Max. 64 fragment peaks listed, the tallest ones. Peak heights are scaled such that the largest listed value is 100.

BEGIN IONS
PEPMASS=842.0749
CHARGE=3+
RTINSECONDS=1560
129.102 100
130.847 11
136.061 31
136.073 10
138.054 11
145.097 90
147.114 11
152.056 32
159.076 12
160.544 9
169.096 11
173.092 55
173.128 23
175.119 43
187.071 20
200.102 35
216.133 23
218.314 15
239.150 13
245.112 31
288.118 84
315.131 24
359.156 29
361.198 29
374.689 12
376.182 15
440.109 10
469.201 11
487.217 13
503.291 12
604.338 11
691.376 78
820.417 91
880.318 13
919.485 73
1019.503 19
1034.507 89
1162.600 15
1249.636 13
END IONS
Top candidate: TADAQAQKEASSSSKDVESTSIQR [firm, 99%]
Molecular formula: C100H170N32O44 | Precursor error: -0.8 ppm | Bond coverage: 13 of 23 | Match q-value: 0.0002 | Neutral mass: 2523.203 Da | Stretches of unproven order: T1-A2, A6-S13, S21-Q23
Labelled peaks: 175.119: y1; 503.291: y4; 604.338: y5; 691.376: y6; 820.417: y7; 919.485: y8; 1034.507: y9; 1162.600: y10; 1249.636: y11; 1019.503: y19++; 173.092: b2; 288.118: b3; 359.156: b4; 487.217: b5; 469.201: b5-H2O; 145.097: a2; 159.076: int(AS); 187.071: int(AD); 200.102: int(AQ); 216.133: int(SK); 315.131: int(DAQ)

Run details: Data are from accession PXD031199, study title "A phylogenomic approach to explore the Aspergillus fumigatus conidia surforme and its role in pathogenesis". Sample details: material: conidial surface peptides (trypsin shaving); medium: potato dextrose agar. Enzymatic digestion was performed using trypsin. Acquisition was done on Q Exactive HF.